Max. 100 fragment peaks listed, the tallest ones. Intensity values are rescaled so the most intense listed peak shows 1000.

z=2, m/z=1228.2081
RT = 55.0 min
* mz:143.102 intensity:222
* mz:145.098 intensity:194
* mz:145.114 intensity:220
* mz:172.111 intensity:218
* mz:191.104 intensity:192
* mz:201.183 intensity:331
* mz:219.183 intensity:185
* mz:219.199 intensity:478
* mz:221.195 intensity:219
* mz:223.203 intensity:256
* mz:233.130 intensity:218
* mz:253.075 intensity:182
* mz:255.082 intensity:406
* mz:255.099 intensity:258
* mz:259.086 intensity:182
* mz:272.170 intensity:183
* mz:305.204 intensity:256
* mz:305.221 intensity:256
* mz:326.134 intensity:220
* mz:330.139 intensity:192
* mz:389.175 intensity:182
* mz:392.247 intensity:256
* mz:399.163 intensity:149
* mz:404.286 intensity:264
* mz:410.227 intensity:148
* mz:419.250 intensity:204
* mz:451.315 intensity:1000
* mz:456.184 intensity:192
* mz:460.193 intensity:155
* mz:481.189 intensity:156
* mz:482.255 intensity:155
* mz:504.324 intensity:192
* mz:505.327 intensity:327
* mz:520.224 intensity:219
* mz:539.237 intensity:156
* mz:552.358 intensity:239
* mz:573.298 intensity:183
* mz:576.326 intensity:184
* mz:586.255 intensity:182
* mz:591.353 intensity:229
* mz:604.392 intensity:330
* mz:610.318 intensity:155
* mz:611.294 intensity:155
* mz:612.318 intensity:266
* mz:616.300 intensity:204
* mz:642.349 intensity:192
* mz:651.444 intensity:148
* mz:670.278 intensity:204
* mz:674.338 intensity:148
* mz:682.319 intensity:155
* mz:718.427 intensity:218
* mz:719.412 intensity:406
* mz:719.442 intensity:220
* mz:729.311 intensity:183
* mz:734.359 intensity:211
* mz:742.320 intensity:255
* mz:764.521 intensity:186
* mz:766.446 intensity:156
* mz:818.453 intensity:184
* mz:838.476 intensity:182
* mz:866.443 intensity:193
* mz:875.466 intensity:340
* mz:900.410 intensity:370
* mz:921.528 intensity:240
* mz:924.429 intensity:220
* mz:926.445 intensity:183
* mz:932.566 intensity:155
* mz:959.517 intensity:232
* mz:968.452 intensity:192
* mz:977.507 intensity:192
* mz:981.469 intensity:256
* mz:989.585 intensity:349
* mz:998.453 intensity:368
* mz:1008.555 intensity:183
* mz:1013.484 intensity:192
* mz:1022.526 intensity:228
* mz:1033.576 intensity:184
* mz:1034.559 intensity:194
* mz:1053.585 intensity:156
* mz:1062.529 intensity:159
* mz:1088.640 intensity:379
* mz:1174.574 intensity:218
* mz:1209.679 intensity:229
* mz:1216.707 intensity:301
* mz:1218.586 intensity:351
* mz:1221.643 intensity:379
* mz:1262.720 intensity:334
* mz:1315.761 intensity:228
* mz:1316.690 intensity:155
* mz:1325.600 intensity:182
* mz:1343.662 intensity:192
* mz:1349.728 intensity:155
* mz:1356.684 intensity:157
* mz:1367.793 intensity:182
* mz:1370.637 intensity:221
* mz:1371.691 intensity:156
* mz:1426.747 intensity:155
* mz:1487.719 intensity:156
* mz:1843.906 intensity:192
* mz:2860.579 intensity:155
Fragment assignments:
451.32: y1 +K[iTRAQ8plex]
552.36: y2 +T
651.44: y3 +V
764.52: y4 +I
1367.79: y10
392.25: b1 +[iTRAQ8plex]-S
505.33: b2 +L
604.39: b3 +V
719.41: b4 +D
1088.64: b9
1216.71: b11 +GA
1315.76: b12 +V
Sequence: [iTRAQ8plex]-SLVDVGGGVGAVMNMIVTK[iTRAQ8plex]
ID confidence: very high, 99%
Modified residues: an iTRAQ 8-plex tag on the N-terminus and an iTRAQ 8-plex tag on K19; Chemical formula: C93[13C]14H187N27[15N]2O31S2; Explained intensity: 17%; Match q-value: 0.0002; Residues whose order the peaks leave open: V5-V9, G10-A11, M13-M15

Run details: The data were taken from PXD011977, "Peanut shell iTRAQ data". Sample organism: Arachis hypogaea. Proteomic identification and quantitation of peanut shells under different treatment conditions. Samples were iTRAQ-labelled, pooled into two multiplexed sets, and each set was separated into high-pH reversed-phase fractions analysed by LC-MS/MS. Conditions of this sample: run type: fraction series; material: shell; extract: high-pH reversed-phase peptide fraction; itraq channels: mixed treatment conditions. Protease used: trypsin. Mass spectrometer: TripleTOF 5600.